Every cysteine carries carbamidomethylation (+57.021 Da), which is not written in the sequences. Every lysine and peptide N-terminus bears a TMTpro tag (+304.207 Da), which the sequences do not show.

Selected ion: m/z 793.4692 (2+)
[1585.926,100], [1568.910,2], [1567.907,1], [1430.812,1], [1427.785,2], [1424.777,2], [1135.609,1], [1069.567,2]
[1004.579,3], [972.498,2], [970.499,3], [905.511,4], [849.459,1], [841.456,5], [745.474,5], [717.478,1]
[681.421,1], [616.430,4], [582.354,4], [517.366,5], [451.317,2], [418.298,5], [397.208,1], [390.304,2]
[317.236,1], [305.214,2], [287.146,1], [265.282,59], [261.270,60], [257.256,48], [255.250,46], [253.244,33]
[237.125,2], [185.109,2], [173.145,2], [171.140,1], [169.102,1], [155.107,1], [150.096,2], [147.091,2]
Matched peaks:
ion	m/z
y1 +K	451.317
y2 +M	582.354
y3 +V	681.421
y4 +C	841.456
y5 +E	970.499
y6 +V	1069.567
b1 +L	418.298
b2 +V	517.366
b3 +V	616.430
b4 +E	745.474
b5 +C	905.511
b6 +V	1004.579
b7 +M	1135.609
a1	390.304
a4	717.478
p	1585.926
tag ion	305.214
Sequence: LVVECVMK [probable]
Mods: only the fixed ones | Chemical formula: C58[13C]14H126N12[15N]4O18S2 | Share of listed intensity explained: 35% | Bond coverage: 7 of 7 | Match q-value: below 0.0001 | Taxon: Cricetulus griseus | Observed mass: 1584.924 Da | Order taken from the database: none

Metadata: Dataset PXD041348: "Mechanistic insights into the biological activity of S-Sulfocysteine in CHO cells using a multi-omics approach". Sample origin: Cricetulus griseus. The digest was prepared with trypsin. Acquisition instrument: timsTOF Pro.